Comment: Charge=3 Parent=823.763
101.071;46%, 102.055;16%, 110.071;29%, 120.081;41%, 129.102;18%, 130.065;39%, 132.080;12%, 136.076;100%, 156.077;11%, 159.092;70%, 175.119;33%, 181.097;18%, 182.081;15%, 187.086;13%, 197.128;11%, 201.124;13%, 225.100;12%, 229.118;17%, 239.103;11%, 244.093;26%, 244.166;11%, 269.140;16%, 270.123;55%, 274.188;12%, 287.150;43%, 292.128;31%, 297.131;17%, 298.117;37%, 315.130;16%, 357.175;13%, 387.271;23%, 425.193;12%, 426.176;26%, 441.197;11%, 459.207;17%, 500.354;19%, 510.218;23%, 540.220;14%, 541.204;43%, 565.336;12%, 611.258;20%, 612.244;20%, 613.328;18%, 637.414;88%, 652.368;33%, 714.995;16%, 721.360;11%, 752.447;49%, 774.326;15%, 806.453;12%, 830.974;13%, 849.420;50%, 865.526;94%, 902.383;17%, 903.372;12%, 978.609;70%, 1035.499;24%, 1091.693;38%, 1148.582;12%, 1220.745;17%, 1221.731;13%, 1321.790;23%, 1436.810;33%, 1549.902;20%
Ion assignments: {"175.119": "y1", "274.188": "y2", "387.271": "y3", "500.354": "y4", "637.414": "y5", "752.447": "y6", "865.526": "y7", "978.609": "y8", "1091.693": "y9", "1220.745": "y10", "1321.790": "y11", "1436.810": "y12", "1549.902": "y13", "830.974": "y14-17^2+", "297.131": "b2-18", "298.117": "b2-17", "425.193": "b3-18", "426.176": "b3-17", "540.220": "b4-18", "541.204": "b4-17", "611.258": "b5-18", "612.244": "b5-17", "774.326": "b6-18", "902.383": "b7-18", "101.071": "a1", "287.150": "a2", "201.124": "LD-28 internal", "229.118": "LD internal", "244.093": "QD internal", "292.128": "YQ internal", "315.130": "QDA internal", "357.175": "QLD internal", "459.207": "LDTE internal", "102.055": "imm E", "110.071": "imm H", "136.076": "imm Y", "159.092": "imm W"}
Best match: QWQDAYQLDTELIIDHIIVR
Reliability: high, 99%
Not ruled out: none
Theoretical neutral mass: 2468.2700 Da
Share of listed intensity explained: 69%
Cleavages seen: 13 of 19
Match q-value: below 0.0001
Species: Drosophila melanogaster
Precursor neutral mass: 2468.267 Da
Residues whose order the peaks leave open: Q1-Q7

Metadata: The biological source of the sample is Drosophila melanogaster. Proteolysis: trypsin. Setup: Q Exactive, HCD.